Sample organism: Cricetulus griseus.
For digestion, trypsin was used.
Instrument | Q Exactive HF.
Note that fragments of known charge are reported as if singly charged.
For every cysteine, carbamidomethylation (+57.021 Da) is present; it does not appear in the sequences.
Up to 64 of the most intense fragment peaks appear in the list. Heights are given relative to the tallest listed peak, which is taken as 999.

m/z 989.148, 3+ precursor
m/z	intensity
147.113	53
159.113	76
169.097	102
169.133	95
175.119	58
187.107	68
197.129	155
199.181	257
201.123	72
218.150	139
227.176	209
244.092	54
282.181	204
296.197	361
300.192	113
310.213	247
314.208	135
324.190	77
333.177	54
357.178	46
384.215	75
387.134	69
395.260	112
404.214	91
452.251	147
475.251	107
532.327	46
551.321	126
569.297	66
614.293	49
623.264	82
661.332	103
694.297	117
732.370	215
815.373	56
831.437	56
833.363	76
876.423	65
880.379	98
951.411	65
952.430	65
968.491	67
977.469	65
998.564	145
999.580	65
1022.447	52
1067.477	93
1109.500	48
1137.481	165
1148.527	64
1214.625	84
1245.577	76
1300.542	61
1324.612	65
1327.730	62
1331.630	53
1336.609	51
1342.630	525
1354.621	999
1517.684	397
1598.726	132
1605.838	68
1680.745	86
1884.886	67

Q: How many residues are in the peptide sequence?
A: 26 residues long.

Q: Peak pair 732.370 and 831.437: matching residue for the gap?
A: A residue mass of 99.068, that of valine (V), matches the observed gap of 99.067.

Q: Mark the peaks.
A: 147.113 (y(1)), 159.113 (int(SV-CO)), 169.097 (int(SV-H2O)), 187.107 (int(SV)), 199.181 (a(2)), 201.123 (y(2)-NH3), 218.150 (y(2)), 227.176 (b(2)), 244.092 (int(DQ)), 282.181 (int(LSV-H2O)), 296.197 (b(3)-H2O), 300.192 (int(LSV)), 314.208 (b(3)), 333.177 (y(3)), 357.178 (int(DQL)), 387.134 (int(PCE)), 404.214 (y(4)), 475.251 (y(5)), 623.264 (int(PCEHV)), 661.332 (y(6)), 694.297 (int(PCEHVA)), 732.370 (y(7)), 831.437 (y(8)), 968.491 (y(9)), 1336.609 (y(12)-H2O), 1354.621 (y(12)), 1517.684 (y(13)), 1680.745 (y(14))

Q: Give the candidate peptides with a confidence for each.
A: LLSVLSNMADQLYYPCEHVAWAADAK
Certainty: confident

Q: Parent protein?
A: Peroxisomal biogenesis factor 11 gamma (LOC100771214, A0A061I619), residues 91 to 116.

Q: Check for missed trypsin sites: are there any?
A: Zero.

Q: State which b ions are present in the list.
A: b2 and b3.